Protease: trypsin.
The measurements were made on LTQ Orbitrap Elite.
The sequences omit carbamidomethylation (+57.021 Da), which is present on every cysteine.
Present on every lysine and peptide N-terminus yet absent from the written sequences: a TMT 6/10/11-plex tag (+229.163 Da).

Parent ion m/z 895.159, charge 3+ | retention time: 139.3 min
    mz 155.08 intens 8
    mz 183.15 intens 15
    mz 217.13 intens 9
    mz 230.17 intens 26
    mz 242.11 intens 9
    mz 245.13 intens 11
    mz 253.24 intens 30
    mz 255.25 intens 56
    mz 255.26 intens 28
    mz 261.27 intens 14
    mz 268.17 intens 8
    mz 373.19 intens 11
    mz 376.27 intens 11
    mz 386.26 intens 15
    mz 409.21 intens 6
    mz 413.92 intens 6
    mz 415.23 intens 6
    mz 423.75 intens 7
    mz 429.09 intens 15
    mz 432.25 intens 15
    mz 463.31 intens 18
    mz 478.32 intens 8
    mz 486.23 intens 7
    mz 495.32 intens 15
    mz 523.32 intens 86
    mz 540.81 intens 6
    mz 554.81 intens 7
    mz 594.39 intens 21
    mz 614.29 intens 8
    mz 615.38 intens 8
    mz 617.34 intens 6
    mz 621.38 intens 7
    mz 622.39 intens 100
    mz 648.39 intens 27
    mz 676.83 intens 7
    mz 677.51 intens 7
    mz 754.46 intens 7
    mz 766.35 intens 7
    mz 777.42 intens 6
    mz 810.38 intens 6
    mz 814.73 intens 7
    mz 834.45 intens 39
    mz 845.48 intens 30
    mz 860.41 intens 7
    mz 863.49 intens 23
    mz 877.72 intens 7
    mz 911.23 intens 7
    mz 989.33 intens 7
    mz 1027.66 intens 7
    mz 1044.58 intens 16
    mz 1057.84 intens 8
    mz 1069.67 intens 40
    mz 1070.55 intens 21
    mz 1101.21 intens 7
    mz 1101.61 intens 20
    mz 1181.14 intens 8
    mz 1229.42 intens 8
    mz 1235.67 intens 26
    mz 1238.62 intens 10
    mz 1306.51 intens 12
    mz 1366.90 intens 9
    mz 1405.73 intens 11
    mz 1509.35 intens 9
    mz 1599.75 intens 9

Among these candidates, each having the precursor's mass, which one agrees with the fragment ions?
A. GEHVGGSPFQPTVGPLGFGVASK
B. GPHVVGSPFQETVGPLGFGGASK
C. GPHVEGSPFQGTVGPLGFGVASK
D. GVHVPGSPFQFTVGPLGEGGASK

Choice D (GVHVPGSPFQFTVGPLGEGGASK).

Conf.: 0.99
Fragment annotation:
| m/z | ion |
|---|---|
| 155.08 | PG internal |
| 217.13 | PF-CO internal |
| 230.17 | cleaved tag |
| 242.11 | PGS internal |
| 245.13 | PF internal |
| 268.17 | GPL internal |
| 373.19 | PFQ internal |
| 376.27 | y1 |
| 386.26 | b2 |
| 409.21 | y7-NH3++ |
| 432.25 | b7++ |
| 463.31 | y2 |
| 486.23 | PGSPF internal |
| 495.32 | a3 |
| 523.32 | b3 |
| 594.39 | a4 |
| 614.29 | PGSPFQ internal |
| 622.39 | b4 |
| 648.39 | y5 |
| 777.42 | y6 |
| 834.45 | y7 |
| 845.48 | b7-H2O |
| 863.49 | b7 |
| 1044.58 | y9 |
| 1101.61 | y10 |
| 1235.67 | b10 |